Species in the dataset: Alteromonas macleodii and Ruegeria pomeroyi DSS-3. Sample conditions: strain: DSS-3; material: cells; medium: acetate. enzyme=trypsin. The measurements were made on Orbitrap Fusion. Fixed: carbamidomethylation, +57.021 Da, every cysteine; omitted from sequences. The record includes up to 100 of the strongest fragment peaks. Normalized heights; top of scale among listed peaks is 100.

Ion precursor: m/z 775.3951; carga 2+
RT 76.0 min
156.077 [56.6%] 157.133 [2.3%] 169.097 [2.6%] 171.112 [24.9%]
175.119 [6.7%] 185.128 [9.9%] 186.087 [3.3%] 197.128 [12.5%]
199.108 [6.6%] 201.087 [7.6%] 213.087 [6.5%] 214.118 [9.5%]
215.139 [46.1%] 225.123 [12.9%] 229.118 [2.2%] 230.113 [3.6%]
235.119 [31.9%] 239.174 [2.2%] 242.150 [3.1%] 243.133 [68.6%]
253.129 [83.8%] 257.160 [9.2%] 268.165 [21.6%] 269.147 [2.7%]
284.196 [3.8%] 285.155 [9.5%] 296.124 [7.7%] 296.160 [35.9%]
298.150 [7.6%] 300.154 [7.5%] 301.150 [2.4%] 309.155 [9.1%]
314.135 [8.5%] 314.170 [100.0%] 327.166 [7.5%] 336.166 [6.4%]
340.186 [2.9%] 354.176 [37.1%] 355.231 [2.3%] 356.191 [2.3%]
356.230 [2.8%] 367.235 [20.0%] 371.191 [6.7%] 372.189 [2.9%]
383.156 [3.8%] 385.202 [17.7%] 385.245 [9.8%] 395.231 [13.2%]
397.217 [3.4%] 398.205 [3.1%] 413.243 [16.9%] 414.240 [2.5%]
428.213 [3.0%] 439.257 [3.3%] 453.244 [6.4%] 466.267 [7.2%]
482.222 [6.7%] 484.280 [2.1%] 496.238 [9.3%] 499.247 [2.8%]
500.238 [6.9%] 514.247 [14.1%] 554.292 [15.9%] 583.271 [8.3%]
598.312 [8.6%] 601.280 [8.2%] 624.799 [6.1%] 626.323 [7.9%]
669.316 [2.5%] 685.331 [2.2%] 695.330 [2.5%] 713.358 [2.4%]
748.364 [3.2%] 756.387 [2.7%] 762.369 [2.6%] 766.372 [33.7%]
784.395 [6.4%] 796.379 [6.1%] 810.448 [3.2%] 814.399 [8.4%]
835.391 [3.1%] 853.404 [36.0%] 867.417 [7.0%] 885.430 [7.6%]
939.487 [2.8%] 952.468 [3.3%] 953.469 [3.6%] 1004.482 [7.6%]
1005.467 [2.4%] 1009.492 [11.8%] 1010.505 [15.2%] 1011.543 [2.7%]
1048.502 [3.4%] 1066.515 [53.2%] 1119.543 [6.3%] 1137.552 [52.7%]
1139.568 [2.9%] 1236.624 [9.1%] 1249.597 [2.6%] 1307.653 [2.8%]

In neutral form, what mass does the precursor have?
1548.776 Da, which is the difference m/z − 1.00728 multiplied by 2.

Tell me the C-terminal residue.
That is histidine (H).

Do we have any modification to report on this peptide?
Negative.

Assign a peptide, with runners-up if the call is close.
ELAVAGGVSPDTVTPH
Certainty: 0.99

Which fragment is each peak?
y1+ (156.077) | y2+ (253.129) | y3+ (354.176) | y4+ (453.244) | y5+ (554.292) | y6+ (669.316) | y7+ (766.372) | y8+ (853.404) | y9+ (952.468) | y10+ (1009.492) | y11+ (1066.515) | y12+ (1137.552) | y13+ (1236.624) | y14+ (1307.653) | b2+ (243.133) | b3+ (314.170) | b4+ (413.243) | b5+ (484.280) | y2-H2O+ (235.119) | y3-H2O+ (336.166) | y7-H2O+ (748.364) | y8-H2O+ (835.391) | y11-H2O+ (1048.502) | y12-H2O+ (1119.543) | b2-H2O+ (225.123) | b3-H2O+ (296.160) | b4-H2O+ (395.231) | b5-H2O+ (466.267) | a2+ (215.139) | a4+ (385.245) | int LA-CO (157.133) | int AV (171.112) | int LA (185.128) | int AGG (186.087) | int TP (199.108) | int PD (213.087) | int GGV (214.118) | int AVA (242.150) | int LAV (284.196) | int VAGG (285.155) | int PDT-H2O (296.124) | int GGVS (301.150) | int PDT (314.135) | int LAVA (355.231) | int PDTVT (514.247) | y9+ isotope (953.469)

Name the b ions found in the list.
b2, b3, b4 and b5.